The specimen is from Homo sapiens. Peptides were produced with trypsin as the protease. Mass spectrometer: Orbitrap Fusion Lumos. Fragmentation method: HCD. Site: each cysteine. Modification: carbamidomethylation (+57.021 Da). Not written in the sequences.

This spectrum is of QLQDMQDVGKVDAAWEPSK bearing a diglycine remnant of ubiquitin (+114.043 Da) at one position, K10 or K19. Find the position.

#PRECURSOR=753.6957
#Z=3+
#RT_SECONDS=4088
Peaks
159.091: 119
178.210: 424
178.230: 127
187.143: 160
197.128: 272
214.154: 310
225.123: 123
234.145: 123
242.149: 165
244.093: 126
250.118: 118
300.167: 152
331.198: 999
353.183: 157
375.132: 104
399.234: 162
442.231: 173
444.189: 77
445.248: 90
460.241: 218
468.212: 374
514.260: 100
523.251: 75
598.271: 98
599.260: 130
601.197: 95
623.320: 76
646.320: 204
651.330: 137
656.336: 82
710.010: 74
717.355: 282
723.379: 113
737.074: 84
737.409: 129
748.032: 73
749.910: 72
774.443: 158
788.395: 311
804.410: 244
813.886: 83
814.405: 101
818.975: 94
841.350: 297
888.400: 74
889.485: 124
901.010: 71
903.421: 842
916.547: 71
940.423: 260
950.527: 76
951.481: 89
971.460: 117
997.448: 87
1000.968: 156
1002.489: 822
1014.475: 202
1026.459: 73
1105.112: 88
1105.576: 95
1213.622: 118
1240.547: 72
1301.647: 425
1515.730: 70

The modification lies on K10, hence QLQDMQDVGK[GG]VDAAWEPSK. Modification at K10 explains y3 at 331.198, y8 at 903.421 and y9 at 1002.489; modification at K19 does not.

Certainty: almost certain, 99%
Fragment matches: {"Imm-W": 159.091, "a2": 214.154, "b2-NH3": 225.123, "y2": 234.145, "b2": 242.149, "QD internal": 244.093, "GK[GG] internal": 300.167, "y3": 331.198, "b3-NH3": 353.183, "QDM internal": 375.132, "VGK[GG] internal": 399.234, "y4-H2O": 442.231, "DAAW internal": 444.189, "y4": 460.241, "b4-NH3": 468.212, "DVGK[GG] internal": 514.260, "b5-H2O": 598.271, "y5": 646.320, "y11²⁺": 651.330, "y6": 717.355, "y7": 788.395, "y14-NH3²⁺": 813.886, "b7-H2O": 841.350, "y8": 903.421, "b8-H2O": 940.423, "b9-H2O": 997.448, "y9": 1002.489, "y11": 1301.647}